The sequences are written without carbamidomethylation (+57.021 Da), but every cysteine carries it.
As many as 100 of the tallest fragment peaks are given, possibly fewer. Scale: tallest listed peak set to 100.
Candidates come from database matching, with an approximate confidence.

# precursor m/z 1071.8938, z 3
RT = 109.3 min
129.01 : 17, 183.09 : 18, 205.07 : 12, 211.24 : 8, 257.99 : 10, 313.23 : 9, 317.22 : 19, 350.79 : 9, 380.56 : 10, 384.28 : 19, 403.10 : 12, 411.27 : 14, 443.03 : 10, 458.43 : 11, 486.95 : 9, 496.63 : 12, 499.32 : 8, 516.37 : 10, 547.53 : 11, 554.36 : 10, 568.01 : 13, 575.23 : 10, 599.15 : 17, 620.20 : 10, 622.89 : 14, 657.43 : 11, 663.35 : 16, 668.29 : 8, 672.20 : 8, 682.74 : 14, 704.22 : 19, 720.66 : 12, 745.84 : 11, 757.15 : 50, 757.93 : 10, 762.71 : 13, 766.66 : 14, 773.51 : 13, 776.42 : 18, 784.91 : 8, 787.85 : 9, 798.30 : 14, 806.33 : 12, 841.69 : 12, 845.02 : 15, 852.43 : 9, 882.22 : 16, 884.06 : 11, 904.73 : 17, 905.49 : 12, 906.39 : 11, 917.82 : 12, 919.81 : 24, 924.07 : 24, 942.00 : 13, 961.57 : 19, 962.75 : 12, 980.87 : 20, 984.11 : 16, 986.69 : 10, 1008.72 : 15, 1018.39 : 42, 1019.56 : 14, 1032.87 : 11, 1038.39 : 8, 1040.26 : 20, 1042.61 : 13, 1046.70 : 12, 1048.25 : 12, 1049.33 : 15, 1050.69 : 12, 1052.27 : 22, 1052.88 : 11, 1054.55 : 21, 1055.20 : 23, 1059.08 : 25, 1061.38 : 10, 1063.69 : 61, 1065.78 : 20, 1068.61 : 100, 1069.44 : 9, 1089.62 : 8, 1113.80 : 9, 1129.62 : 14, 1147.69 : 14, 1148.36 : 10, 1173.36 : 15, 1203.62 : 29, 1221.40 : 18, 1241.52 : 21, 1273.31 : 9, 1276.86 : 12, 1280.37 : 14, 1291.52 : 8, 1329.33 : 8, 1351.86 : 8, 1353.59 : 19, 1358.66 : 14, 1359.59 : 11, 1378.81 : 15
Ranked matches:
  AAAGLSAFQALQLAQAVAQLSGGAGGPDVFEAAR (90%)
Calculated mass: 3212.6578 Da
Error: +0.5 ppm
Share of listed intensity explained: 14%
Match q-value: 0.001
Residues whose order the peaks leave open: A1-L5, S6-Q12, A14-A16, V17-S21, G22-A24, G26-E31, A32-R34
Explained peaks:
317.22: y3
384.28: b5
757.15: b16^2
961.57: y9
986.69: y21^2
1018.39: y10
1019.56: y10 iso1
1089.62: y11 or b24-H2O^2
1129.62: b12
1203.62: y13

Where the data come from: Sample origin: Methylorubrum extorquens PA1. Recorded for this sample: strain: PA1; material: bacterial cells. Peptides were produced with trypsin as the protease. Note that the data were acquired on Orbitrap Fusion with HCD fragmentation. Fragment masses are of low resolution, good to about 0.5 m/z.